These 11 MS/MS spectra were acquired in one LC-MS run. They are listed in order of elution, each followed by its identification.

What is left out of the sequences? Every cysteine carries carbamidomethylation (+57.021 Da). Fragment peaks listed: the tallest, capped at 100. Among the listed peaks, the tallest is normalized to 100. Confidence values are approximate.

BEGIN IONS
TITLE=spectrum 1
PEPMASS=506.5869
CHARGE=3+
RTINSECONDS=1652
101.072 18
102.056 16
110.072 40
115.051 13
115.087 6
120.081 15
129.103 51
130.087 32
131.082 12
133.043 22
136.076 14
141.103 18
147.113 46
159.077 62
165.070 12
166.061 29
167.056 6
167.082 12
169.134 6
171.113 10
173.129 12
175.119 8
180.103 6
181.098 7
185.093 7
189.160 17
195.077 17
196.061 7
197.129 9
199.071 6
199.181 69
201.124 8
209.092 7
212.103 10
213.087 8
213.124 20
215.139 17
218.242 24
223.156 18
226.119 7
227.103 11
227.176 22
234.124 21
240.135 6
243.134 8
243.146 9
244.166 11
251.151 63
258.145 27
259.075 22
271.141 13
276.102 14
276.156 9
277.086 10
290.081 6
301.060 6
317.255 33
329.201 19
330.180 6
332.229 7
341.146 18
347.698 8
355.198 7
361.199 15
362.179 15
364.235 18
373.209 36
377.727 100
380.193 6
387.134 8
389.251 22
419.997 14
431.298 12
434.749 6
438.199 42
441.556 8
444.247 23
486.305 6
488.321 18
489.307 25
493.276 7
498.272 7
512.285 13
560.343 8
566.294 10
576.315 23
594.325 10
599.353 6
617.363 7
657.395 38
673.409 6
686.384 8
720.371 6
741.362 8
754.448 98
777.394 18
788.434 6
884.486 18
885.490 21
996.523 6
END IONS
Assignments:
y1	147.113
y2	389.251
y3	488.321
y4	617.363
y5	777.394
b2	251.151
b3	364.235
b4	493.276
b5	594.325
b6	741.362
y1-H2O	129.103
y1-NH3	130.087
y4-H2O	599.353
y5-H2O^2	380.193
b5-H2O	576.315
b6-H2O^2	362.179
a2	223.156
imm(E)	102.056
imm(H)	110.072
imm(C(cam))	133.043
Best candidate: IHLETM[Oxidation]CEVK[GG]K
Probability: 0.99
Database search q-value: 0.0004 | Organism: Homo sapiens | Precursor neutral mass: 1516.739 Da | Residues the ladder does not order: I1-H2

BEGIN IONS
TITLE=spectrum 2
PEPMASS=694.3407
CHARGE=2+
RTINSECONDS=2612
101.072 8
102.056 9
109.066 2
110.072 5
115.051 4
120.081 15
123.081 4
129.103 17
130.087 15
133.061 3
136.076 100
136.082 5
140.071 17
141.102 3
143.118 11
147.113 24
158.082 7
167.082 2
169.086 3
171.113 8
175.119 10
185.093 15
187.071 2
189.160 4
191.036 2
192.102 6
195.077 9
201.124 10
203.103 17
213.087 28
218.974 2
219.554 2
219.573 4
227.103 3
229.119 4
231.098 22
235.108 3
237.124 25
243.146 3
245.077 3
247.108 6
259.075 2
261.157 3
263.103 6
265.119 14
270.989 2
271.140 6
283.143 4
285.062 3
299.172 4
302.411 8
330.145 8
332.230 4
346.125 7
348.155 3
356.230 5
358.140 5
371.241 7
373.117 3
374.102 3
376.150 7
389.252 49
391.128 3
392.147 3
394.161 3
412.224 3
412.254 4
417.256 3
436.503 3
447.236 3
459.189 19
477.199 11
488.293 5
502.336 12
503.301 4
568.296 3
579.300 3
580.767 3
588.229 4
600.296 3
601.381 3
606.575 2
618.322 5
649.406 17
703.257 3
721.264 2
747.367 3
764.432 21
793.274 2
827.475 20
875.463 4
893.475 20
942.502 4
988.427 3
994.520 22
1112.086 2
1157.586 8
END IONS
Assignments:
y1	147.113
y2	389.252
y3	502.336
y4	649.406
y5	764.432
y6	893.475
y7	994.520
y8	1157.586
y8^2	579.300
b2	231.098
b3	394.161
y1-H2O	129.103
y1-NH3	130.087
y2-H2O	371.241
y6-H2O	875.463
b2-H2O	213.087
b3-H2O	376.150
b4-H2O	477.199
b6-H2O	721.264
a1	102.056
a2	203.103
internal-DF-CO	235.108
internal-TY-CO	237.124
internal-ED	245.077
internal-TY-H2O	247.108
internal-DF	263.103
internal-TY	265.119
internal-TED	346.125
internal-IK[GG]	356.230
internal-EDF	392.147
internal-FIK[GG]	503.301
internal-DFIK[GG]	618.322
imm(F)	120.081
imm(Y)	136.076
Best candidate: ETYTEDFIK[GG]K
Probability: 0.99
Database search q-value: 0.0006 | Organism: Homo sapiens | Precursor neutral mass: 1386.667 Da | Residues the ladder does not order: E1-T2

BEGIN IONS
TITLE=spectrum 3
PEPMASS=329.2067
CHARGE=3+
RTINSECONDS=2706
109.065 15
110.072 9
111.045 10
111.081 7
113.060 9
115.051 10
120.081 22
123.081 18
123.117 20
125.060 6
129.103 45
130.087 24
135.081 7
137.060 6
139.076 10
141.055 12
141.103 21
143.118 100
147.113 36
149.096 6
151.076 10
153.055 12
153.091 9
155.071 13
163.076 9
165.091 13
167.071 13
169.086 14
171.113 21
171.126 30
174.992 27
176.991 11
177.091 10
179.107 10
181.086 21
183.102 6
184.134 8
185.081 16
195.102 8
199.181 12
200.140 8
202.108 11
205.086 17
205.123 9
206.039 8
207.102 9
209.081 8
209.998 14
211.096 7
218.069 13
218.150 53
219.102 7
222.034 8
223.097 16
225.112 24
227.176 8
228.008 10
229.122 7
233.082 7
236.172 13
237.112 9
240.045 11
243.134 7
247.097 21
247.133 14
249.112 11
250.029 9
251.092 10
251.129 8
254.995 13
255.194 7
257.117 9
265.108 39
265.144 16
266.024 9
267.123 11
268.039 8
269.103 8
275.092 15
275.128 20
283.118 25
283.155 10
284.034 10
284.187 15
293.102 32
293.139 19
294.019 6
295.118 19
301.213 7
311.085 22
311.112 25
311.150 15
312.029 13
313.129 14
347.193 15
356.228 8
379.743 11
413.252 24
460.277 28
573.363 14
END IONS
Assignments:
y1	147.113
y2	218.150
y3	347.193
y4	460.277
y5	573.363
b2	171.113
b3	413.252
y1-H2O	129.103
y1-NH3	130.087
y2-H2O	200.140
a2	143.118
Best candidate: GLK[GG]LLEAK
Probability: 0.99
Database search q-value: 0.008 | Organism: Homo sapiens | Precursor neutral mass: 984.598 Da | Residues the ladder does not order: G1-L2

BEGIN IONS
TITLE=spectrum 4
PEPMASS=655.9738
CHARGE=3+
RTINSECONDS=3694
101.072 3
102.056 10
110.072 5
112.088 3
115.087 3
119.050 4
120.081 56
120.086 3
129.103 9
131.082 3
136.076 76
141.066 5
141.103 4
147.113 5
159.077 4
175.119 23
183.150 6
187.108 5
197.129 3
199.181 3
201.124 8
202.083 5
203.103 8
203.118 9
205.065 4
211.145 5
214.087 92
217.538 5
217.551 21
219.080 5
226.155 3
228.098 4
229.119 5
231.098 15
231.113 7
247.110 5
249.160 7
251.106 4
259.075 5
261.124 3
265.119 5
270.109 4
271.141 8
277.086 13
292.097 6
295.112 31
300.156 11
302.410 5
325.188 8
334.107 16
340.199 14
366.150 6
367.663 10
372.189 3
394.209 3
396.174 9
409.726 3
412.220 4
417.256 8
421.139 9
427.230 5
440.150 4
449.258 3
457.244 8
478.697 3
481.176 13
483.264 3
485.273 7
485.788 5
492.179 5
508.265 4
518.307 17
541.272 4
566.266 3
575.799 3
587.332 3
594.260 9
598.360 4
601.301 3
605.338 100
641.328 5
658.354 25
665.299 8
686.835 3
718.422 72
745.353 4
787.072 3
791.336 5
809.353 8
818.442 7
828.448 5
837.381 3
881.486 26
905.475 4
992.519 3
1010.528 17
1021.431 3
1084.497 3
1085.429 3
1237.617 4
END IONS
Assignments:
y1	175.119
y2	417.256
y3	518.307
y4	605.338
y5	718.422
y6	881.486
y7	1010.528
y11^2	686.835
b2	295.112
b3	366.150
b4	481.176
b5	594.260
b6	665.299
b8	809.353
b10	1085.429
y4-H2O	587.332
y7-H2O	992.519
y10-CH4SO	1237.617
b2-CH4SO	231.113
b6-CH4SO	601.301
b8-CH4SO	745.353
b8-H2O	791.336
b10-CH4SO	1021.431
a5	566.266
internal-AS-CO	131.082
internal-AS-H2O	141.066
internal-AS	159.077
internal-LS	201.124
internal-GM[Oxidation]	205.065
internal-M[Oxidation]A	219.080
internal-DI	229.119
internal-M[Oxidation]E-H2O	259.075
internal-M[Oxidation]E	277.086
internal-SGM[Oxidation]	292.097
internal-ADI	300.156
internal-M[Oxidation]AD	334.107
internal-SGM[Oxidation]E	421.139
internal-M[Oxidation]EY	440.150
imm(E)	102.056
imm(R-NH3)	112.088
imm(F)	120.081
imm(Y)	136.076
Best candidate: FM[Oxidation]ADIASGM[Oxidation]EYLSTK[GG]R
Probability: 0.99
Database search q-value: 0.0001 | Organism: Homo sapiens | Precursor neutral mass: 1964.900 Da | Residues the ladder does not order: F1-M2, S7-G8

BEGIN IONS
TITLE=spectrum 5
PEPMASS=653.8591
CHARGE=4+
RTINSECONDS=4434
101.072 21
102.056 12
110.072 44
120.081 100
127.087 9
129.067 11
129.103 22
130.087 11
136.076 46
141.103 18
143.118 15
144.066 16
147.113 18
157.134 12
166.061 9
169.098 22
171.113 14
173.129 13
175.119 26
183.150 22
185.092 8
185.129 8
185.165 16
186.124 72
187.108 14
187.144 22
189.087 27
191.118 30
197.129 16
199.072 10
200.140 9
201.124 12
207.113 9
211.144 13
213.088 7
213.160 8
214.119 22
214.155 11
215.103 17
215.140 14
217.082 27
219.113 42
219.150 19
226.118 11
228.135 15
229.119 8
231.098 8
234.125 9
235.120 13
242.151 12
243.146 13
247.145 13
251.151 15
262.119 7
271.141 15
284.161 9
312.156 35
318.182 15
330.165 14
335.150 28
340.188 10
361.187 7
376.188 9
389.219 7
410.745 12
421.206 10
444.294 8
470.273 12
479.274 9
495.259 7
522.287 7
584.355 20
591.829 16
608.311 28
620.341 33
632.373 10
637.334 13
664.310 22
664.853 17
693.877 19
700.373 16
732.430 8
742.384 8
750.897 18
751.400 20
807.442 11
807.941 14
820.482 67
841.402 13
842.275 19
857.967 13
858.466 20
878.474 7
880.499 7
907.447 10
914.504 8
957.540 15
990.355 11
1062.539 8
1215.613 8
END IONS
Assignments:
y1	175.119
y4	444.294
y8	820.482
y8^2	410.745
y9	957.540
y9^2	479.274
y11^2	591.829
y12^2	620.341
y13^2	693.877
y14^2	750.897
y15^2	807.442
y16^2	857.967
y17^2	914.504
b2	217.082
b3	330.165
y14-NH3^2	742.384
b2-H2O	199.072
b3-H2O	312.156
b7-H2O	880.499
a2	189.087
internal-K[GG]NI	470.273
imm(Q)	101.072
imm(H)	110.072
imm(F)	120.081
y14^2 M+1	751.400
y15^2 M+1	807.941
y16^2 M+1	858.466
Best candidate: DTIVK[GG]NITLNFGPQHPAAHGVLR
Probability: 0.99
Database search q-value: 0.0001 | Organism: Homo sapiens | Precursor neutral mass: 2611.407 Da | Residues the ladder does not order: D1-T2, V4-N6, P13-Q14, P16-H19, G20-L22

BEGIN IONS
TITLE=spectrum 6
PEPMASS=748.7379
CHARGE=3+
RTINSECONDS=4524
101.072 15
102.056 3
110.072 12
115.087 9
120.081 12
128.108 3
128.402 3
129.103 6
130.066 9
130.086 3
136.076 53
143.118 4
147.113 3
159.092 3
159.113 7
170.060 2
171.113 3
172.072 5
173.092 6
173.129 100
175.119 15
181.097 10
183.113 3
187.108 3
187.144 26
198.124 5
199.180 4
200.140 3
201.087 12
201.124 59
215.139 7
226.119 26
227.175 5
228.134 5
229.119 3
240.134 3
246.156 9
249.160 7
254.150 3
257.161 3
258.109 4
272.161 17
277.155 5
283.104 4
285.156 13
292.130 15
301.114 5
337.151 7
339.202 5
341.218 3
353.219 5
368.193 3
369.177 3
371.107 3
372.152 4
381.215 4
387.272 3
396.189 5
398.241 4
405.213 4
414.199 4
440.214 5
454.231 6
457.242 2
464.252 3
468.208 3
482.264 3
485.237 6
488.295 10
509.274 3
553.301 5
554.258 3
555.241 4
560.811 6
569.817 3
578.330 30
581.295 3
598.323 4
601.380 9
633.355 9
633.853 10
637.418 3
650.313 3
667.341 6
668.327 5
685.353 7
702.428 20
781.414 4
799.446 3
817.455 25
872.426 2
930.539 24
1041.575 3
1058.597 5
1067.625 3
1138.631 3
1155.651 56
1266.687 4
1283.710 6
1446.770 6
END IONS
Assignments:
y1	175.119
y2	246.156
y3	488.295
y4	601.380
y5	702.428
y6	817.455
y7	930.539
y8	1058.597
y9	1155.651
y9^2	578.330
y10	1283.710
y11	1446.770
b2	201.124
b3	272.161
b7	685.353
y6-H2O	799.446
y8-NH3	1041.575
y9-NH3	1138.631
y9-NH3^2	569.817
y10-NH3	1266.687
y10-H2O^2	633.355
b2-H2O	183.113
b3-H2O	254.150
b5-H2O	440.214
b6-H2O	554.258
b6-NH3	555.241
b7-H2O	667.341
b7-NH3	668.327
b8-NH3	781.414
a2	173.129
internal-GN	172.072
internal-AE-CO	173.092
internal-TL-CO	187.144
internal-QP-CO	198.124
internal-LL-CO	199.180
internal-NL-CO	200.140
internal-AE	201.087
internal-TL	215.139
internal-QP	226.119
internal-LL	227.175
internal-NL	228.134
internal-LD	229.119
internal-LY-CO	249.160
internal-AEG	258.109
internal-LY	277.155
internal-EGN-H2O	283.104
internal-GNL	285.156
internal-YQ	292.130
internal-EGN	301.114
internal-PQL	339.202
internal-NLL	341.218
internal-AEGN	372.152
internal-GNLL	398.241
internal-LYQ	405.213
internal-EGNL	414.199
internal-PQLD	454.231
imm(Q)	101.072
imm(E)	102.056
imm(Y)	136.076
y10-H2O^2 M+1	633.853
Best candidate: SLAEGNLLYQPQLDTLK[GG]AR
Probability: 0.99
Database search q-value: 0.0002 | Organism: Homo sapiens | Precursor neutral mass: 2243.192 Da | Residues the ladder does not order: S1-L2, E4-L7

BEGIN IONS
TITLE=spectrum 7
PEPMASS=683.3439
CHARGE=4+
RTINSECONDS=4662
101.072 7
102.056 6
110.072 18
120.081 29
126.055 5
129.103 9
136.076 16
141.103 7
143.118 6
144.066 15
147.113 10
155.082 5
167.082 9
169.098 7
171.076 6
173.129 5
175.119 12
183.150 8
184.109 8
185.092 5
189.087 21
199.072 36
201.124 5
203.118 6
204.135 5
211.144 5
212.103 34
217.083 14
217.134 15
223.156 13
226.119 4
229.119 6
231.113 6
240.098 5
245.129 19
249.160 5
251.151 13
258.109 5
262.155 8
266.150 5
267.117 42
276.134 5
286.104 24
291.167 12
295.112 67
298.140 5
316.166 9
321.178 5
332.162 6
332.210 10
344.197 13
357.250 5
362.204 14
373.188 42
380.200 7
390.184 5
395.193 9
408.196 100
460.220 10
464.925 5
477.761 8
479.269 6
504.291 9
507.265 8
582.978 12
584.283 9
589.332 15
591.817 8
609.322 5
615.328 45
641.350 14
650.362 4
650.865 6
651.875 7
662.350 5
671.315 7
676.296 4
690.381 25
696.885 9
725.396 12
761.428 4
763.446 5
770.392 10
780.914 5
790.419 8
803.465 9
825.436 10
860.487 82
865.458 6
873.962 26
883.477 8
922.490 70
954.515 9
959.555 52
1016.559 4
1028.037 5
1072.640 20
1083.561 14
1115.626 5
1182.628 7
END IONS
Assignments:
y1	175.119
y3	504.291
y4	641.350
y4^2	321.178
y5	770.392
y6	883.477
y7	954.515
y7^2	477.761
y8	1083.561
y9	1182.628
y9^2	591.817
y11^2	696.885
y11^3	464.925
y12^2	725.396
y14^2	825.436
y15^2	873.962
y15^3	582.978
y16^2	922.490
y16^3	615.328
y18^2	1028.037
b2	217.083
b6	676.296
y6-H2O	865.458
y13-H2O^2	780.914
b2-H2O	199.072
b3-H2O	286.104
a2	189.087
internal-AEG-H2O	240.098
internal-AEG	258.109
internal-PPA	266.150
internal-PAE	298.140
internal-SPF	332.162
internal-PFQ	373.188
internal-PPAE	395.193
internal-SPFQ	460.220
internal-PFQPN	584.283
imm(Q)	101.072
imm(E)	102.056
imm(H)	110.072
imm(F)	120.081
Best candidate: DTSPFQPNPPAEGPIVEALEHSK[GG]R
Probability: 0.99
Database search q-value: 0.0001 | Organism: Homo sapiens | Precursor neutral mass: 2729.346 Da | Residues the ladder does not order: D1-T2, S3-Q6, P7-N8, A11-E12, P14-I15, S22-K23
Probably co-isolated: M[Oxidation]FLVGLTGGIASGK, 2+, precursor 683.88. Ions: y1 147.113, y2 204.135, y3 291.167, b2 295.112, y4 362.204, b3 408.196, b4 507.265, y7 589.332, y8 690.381, y9 803.465, y10 860.487, y11 959.555, y12 1072.640

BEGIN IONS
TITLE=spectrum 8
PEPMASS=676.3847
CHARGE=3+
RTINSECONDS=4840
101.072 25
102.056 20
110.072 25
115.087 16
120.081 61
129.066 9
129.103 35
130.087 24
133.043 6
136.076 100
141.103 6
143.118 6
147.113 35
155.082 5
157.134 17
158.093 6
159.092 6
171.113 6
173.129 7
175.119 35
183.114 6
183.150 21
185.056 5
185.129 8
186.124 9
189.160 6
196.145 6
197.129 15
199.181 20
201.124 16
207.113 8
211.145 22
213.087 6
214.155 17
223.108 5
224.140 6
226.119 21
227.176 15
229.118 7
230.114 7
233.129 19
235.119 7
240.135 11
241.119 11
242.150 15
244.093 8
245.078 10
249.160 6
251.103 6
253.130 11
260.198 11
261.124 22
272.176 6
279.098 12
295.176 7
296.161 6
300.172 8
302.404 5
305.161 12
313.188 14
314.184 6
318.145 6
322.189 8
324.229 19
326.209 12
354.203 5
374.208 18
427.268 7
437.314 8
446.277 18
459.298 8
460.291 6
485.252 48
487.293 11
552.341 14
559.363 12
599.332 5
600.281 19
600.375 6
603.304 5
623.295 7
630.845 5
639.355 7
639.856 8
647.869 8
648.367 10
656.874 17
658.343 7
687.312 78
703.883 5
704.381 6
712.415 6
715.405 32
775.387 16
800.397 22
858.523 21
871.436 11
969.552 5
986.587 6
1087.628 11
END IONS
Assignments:
y1	147.113
y2	260.198
y3	446.277
y4	559.363
y6	858.523
y7	986.587
y8	1087.628
y10^2	656.874
b2	261.124
b3	374.208
b4	487.293
b5	600.375
b6	715.405
y1-H2O	129.103
y1-NH3	130.087
y7-NH3	969.552
y10-H2O^2	647.869
y10-NH3^2	648.367
a2	233.129
a4	459.298
internal-PLL	324.229
internal-PLLI	437.314
internal-PLLID	552.341
internal-GK[GG]IW	599.332
imm(Q)	101.072
imm(Y)	136.076
imm(W)	159.092
Best candidate: YPLLIDPQTQGK[GG]IWIK
Probability: 0.99
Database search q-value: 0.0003 | Organism: Homo sapiens | Precursor neutral mass: 2026.132 Da | Residues the ladder does not order: Y1-P2, P7-Q8, G11-K12

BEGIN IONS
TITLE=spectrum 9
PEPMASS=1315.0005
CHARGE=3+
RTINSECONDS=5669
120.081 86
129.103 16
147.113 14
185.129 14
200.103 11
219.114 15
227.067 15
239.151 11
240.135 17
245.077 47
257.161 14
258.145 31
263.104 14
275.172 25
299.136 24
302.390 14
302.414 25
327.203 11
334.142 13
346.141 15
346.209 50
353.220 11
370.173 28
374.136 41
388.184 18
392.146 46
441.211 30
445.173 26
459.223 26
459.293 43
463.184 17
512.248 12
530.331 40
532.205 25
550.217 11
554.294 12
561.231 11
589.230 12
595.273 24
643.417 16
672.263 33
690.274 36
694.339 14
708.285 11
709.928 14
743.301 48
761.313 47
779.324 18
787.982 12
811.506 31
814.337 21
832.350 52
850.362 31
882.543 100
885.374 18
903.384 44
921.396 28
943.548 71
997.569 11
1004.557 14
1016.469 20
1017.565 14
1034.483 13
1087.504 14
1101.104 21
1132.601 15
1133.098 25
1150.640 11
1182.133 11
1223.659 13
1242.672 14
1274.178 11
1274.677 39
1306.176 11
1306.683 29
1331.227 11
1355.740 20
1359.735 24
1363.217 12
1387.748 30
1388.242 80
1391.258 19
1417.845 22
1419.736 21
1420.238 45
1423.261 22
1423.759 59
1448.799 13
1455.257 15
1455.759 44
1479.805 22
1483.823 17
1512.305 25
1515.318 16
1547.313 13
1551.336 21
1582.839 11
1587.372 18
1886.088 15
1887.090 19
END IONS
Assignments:
y1	147.113
y2	275.172
y3	346.209
y4	459.293
y5	530.331
y6	643.417
y8	811.506
y9	882.543
y10	997.569
y14	1417.845
y18	1886.088
y18^2	943.548
y21^2	1132.601
y22^2	1182.133
y24^2	1306.176
y27^2	1419.736
y28^2	1455.257
y30^2	1547.313
y31^2	1582.839
b2	245.077
b3	392.146
b4	463.184
b5	550.217
b7	708.285
b8	779.324
b9	850.362
b10	921.396
b11	1034.483
y1-H2O	129.103
y2-H2O	257.161
y2-NH3	258.145
y24-CH4SO^2	1274.178
y27-CH4SO^2	1387.748
y28-CH4SO^2	1423.261
y30-CH4SO^2	1515.318
b2-H2O	227.067
b3-H2O	374.136
b4-H2O	445.173
b5-H2O	532.205
b6-H2O	589.230
b7-H2O	690.274
b8-H2O	761.313
b9-H2O	832.350
b10-H2O	903.384
b11-H2O	1016.469
b12-H2O	1087.504
internal-AL	185.129
internal-AQ	200.103
internal-FA	219.114
internal-APA	240.135
internal-DF	263.104
internal-AAAL	327.203
internal-DFA	334.142
internal-APAL	353.220
imm(F)	120.081
y21^2 M+1	1133.098
y24^2 M+1	1306.683
y27-CH4SO^2 M+1	1388.242
y27^2 M+1	1420.238
y28-CH4SO^2 M+1	1423.759
y28^2 M+1	1455.759
y18 M+1	1887.090
Best candidate: EDFASGTAAALAGGITM[Oxidation]VCAM[Oxidation]PNTRPPIIDAPALALAQK
Probability: 0.99
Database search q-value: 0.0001 | Organism: Homo sapiens | Precursor neutral mass: 3941.980 Da | Residues the ladder does not order: E1-D2, G6-T7, G13-I15, T16-M17, C19-M21, P22-R25, P26-I29, P32-A33

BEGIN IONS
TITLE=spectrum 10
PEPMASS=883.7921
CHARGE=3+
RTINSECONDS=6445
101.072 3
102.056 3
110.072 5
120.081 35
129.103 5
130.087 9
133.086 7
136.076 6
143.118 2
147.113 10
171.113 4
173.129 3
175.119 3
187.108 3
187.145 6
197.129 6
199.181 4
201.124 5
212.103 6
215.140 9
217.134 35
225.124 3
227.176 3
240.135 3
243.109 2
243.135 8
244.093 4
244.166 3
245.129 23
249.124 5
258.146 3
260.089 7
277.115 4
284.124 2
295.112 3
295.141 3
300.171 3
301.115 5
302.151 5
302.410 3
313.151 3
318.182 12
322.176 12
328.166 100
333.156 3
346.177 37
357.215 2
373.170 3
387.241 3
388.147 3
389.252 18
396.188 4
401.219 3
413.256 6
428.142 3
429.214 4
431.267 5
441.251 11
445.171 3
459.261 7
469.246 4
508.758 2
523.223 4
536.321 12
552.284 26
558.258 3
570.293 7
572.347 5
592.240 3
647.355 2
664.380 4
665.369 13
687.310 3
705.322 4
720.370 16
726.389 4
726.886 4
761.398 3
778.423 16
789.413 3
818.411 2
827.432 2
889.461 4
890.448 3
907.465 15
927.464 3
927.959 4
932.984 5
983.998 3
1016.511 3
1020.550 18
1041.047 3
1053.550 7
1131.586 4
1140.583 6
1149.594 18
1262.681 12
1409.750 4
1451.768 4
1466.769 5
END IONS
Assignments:
y1	147.113
y2	389.252
y3	536.321
y4	664.380
y5	778.423
y6	907.465
y7	1020.550
y8	1149.594
y9	1262.681
y10	1409.750
y11	1466.769
y15^2	927.464
y16^2	983.998
b2	225.124
b3	322.176
b4	469.246
b5	570.293
y1-H2O	129.103
y1-NH3	130.087
y4-NH3	647.355
y5-NH3	761.398
y6-H2O	889.461
y8-H2O	1131.586
b5-H2O	552.284
b6-H2O	665.369
a2	197.129
a4	441.251
internal-SGD	260.089
internal-GDQ	301.115
internal-GFL	318.182
internal-PFT-H2O	328.166
internal-QGF	333.156
internal-PFT	346.177
internal-LSGD	373.170
internal-SGDQ	388.147
internal-IPFT	459.261
internal-PFTIL	572.347
imm(Q)	101.072
imm(E)	102.056
imm(F)	120.081
y15^2 M+1	927.959
Best candidate: [Gln->pyro-Glu]-QIPFTILSGDQGFLELENQFK[GG]K
Probability: 0.99
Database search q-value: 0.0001 | Organism: Homo sapiens | Precursor neutral mass: 2648.354 Da | Residues the ladder does not order: Q1-I2, S8-Q11
Probably co-isolated: IGSVLTYIFM[Oxidation]IDVSLPNTTPTISPHVPEFTAR, 4+, precursor 883.96. Ions: b2 171.113, y1 175.119, b3 258.146, b4 357.215, y6 720.370, y9 1053.550, y10 1140.583, y13 1451.768

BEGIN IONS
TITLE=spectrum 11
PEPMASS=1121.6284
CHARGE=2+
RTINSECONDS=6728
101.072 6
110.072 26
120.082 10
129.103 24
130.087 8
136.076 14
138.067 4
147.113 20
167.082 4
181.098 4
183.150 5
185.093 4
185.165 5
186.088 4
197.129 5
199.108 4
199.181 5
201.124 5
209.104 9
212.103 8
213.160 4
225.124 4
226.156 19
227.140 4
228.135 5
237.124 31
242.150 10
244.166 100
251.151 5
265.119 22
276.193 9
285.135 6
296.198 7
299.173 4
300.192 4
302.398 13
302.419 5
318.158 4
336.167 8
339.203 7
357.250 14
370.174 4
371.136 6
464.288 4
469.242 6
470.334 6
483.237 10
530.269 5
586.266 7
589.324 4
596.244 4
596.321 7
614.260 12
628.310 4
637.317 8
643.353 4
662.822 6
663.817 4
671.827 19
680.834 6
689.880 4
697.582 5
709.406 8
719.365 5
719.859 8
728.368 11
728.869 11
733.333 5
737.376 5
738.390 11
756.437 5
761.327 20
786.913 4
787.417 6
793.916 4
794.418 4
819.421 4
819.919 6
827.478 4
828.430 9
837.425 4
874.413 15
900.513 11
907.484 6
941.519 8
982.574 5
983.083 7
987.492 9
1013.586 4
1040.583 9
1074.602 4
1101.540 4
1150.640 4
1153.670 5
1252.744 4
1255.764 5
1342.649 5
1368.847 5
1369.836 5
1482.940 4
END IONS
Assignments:
y1	147.113
y2	244.166
y3	357.250
y4	470.334
y12	1255.764
y13	1368.847
y18^2	982.574
b5	614.260
b6	761.327
b7	874.413
b8	987.492
b9	1101.540
b11^2	637.317
b12^2	680.834
b13^2	737.376
b14^2	793.916
b15^2	837.425
y1-H2O	129.103
y1-NH3	130.087
y2-H2O	226.156
y2-NH3	227.140
b5-H2O	596.244
b11-H2O^2	628.310
b12-H2O	1342.649
b12-H2O^2	671.827
b13-H2O^2	728.368
b13-NH3^2	728.869
b15-H2O^2	828.430
a5	586.266
a6	733.333
internal-PT-H2O	181.098
internal-VL-CO	185.165
internal-PT	199.108
internal-SL	201.124
internal-VL	213.160
internal-LN	228.135
internal-HF	285.135
internal-LSV	300.192
internal-PTH-H2O	318.158
internal-PTH	336.167
internal-PTHF	483.237
internal-PTHFI	596.321
internal-PTHFIL	709.406
imm(H)	110.072
imm(F)	120.082
imm(Y)	136.076
b14^2 M+1	794.418
y18^2 M+1	983.083
Best candidate: YDPTHFILNTASLLSVLIPK
Probability: 0.99
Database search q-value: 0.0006 | Organism: Homo sapiens | Precursor neutral mass: 2241.242 Da | Residues the ladder does not order: Y1-D2, P3-H5, T10-A11

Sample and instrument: The material is from Homo sapiens. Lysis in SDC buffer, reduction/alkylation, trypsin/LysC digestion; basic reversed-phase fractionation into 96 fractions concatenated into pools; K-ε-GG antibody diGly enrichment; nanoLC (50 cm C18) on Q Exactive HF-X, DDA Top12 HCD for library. Conditions of this sample: strain: U2OS; material: cells; treatment: MG132 (proteasome inhibitor); dose: 10 µM; time: 4 h; medium: DMEM with 10% fetal bovine serum; extract: diGly (K-ε-GG) antibody enrichment; fraction: pool P1. Digestion: trypsin. Frag. method: HCD.